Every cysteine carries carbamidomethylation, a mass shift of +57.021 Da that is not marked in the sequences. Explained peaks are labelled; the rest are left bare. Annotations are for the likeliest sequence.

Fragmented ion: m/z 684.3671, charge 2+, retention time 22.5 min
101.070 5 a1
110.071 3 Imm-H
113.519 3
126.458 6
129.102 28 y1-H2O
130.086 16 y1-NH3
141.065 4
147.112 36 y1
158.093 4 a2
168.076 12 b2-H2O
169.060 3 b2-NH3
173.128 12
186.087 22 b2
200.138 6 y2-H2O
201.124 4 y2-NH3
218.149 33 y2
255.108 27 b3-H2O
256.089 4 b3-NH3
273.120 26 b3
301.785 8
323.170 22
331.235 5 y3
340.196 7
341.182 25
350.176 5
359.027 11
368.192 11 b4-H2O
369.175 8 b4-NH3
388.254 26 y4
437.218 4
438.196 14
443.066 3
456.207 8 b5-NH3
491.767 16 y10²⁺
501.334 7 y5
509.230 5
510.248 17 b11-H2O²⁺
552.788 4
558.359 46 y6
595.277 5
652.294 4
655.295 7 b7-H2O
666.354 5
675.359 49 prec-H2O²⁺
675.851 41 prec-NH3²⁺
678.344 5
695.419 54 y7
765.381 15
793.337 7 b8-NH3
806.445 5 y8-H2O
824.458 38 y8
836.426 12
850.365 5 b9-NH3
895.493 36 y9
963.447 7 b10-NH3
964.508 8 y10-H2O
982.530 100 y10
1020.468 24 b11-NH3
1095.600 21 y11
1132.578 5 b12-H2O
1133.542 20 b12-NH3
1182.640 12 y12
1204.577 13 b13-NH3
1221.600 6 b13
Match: QGSISAEHGLGLAK
Reliability: 99%
Mods: none
Bonds covered: 12 of 13
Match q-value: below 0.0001
Taxon: Sordaria macrospora
Residues whose order the peaks leave open: Q1-G2

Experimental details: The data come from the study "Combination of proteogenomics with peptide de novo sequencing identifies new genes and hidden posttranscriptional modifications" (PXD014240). Sample source (organism): Sordaria macrospora. Proteolysis: trypsin.